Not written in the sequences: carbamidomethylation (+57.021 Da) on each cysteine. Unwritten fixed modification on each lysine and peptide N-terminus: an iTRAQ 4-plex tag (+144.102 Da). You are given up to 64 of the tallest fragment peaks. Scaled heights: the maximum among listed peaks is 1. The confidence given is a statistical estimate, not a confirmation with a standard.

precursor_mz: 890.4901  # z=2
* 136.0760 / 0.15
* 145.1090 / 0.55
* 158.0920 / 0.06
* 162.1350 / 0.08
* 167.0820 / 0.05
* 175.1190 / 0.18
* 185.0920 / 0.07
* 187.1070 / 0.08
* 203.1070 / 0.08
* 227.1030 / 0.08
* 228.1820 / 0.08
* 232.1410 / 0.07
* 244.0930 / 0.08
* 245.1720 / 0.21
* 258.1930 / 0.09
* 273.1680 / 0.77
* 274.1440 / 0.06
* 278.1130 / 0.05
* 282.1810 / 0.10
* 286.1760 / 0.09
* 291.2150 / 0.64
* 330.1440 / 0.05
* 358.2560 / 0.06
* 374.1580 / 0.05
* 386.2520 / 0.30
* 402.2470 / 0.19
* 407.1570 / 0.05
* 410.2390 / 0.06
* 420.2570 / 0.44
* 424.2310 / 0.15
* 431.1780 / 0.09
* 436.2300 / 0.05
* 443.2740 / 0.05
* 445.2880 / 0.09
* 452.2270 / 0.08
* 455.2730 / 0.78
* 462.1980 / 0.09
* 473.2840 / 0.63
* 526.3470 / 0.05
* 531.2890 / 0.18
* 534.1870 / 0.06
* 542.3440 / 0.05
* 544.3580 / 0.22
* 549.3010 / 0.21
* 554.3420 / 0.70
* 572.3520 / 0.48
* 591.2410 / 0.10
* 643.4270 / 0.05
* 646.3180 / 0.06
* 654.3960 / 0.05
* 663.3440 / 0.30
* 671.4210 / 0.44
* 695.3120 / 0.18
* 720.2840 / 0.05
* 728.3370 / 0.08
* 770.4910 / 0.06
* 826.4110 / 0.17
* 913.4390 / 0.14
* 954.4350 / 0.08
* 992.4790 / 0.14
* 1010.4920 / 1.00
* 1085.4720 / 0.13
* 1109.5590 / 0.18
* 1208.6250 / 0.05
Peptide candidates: {"QLSVVVPSYNEEK": 0.99}
Error: -0.1 ppm
Explained intensity: 83%
Cleavages seen: 12 of 12
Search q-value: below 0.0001
Protein match: Dolichyl-phosphate beta-glucosyltransferase (Alg5, Q9DB25)
Position in protein: 66-78
Observed mass: 1778.966 Da
Order not shown by the fragments: none
Fragment assignments:
136.0760,immonium Y
145.1090,whole tag
167.0820,int(PS-18)
185.0920,int(PS)
187.1070,int(SV)
244.0930,int(NE)
245.1720,a1
273.1680,b1
278.1130,int(YN)
286.1760,int(SVV)
291.2150,y1
358.2560,a2
386.2520,b2
402.2470,y2-18
407.1570,int(YNE)
420.2570,y2
445.2880,a3
455.2730,b3-18
462.1980,int(PSYN)
473.2840,b3
531.2890,y3-18
544.3580,a4
549.3010,y3
554.3420,b4-18
572.3520,b4
591.2410,int(PSYNE)
643.4270,a5
646.3180,y4-17
654.3960,b5-17
663.3440,y4
671.4210,b5
720.2840,int(PSYNEE)
770.4910,b6
826.4110,y5
913.4390,y6
992.4790,y7-18
1010.4920,y7
1109.5590,y8
1208.6250,y9

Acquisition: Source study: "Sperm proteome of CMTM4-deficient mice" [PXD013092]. The sample originates from Mus musculus. Experimental condition: material: sperm; itraq mix: Cmtm4 knockout and wild type. The peptides result from digestion with trypsin. Acquisition instrument: Q Exactive.